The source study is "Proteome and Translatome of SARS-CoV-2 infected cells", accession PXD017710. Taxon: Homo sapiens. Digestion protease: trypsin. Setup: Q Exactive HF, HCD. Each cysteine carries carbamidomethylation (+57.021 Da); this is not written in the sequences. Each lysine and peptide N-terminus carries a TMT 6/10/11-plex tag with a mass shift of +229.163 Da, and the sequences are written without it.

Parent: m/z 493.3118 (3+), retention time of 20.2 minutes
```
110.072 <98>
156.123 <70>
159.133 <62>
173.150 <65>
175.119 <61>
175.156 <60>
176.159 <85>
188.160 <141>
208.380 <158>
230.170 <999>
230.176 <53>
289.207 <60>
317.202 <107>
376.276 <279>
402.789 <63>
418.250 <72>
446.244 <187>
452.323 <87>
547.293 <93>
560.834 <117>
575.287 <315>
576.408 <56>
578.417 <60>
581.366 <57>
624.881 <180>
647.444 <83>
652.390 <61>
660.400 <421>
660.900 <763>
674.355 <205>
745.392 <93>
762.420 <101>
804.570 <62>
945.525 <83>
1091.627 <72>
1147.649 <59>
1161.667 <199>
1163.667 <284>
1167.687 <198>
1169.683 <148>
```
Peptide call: SEEVAKK
Confidence in the match: 0.99
Elemental formula: C57[13C]12H119N12[15N]3O19; Monoisotopic mass: 1476.9120 Da; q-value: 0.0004; Organism: Homo sapiens; Precursor neutral mass: 1476.914 Da; Stretches of unproven order: none
Peak assignments:
```
110.072 <98> (?)
156.123 <70> (?)
159.133 <62> (?)
173.150 <65> (?)
175.119 <61> (?)
175.156 <60> (?)
176.159 <85> (?)
188.160 <141> (?)
208.380 <158> (?)
230.170 <999> (tag ion)
230.176 <53> (?)
289.207 <60> (a1)
317.202 <107> (b1)
376.276 <279> (y1)
402.789 <63> (y3++)
418.250 <72> (a2)
446.244 <187> (b2)
452.323 <87> (y4++)
547.293 <93> (a3)
560.834 <117> (?)
575.287 <315> (b3)
576.408 <56> (?)
578.417 <60> (?)
581.366 <57> (y6++)
624.881 <180> (?)
647.444 <83> (?)
652.390 <61> (?)
660.400 <421> (?)
660.900 <763> (?)
674.355 <205> (b4)
745.392 <93> (b5)
762.420 <101> (?)
804.570 <62> (y3)
945.525 <83> (?)
1091.627 <72> (?)
1147.649 <59> (?)
1161.667 <199> (?)
1163.667 <284> (?)
1167.687 <198> (?)
1169.683 <148> (?)
```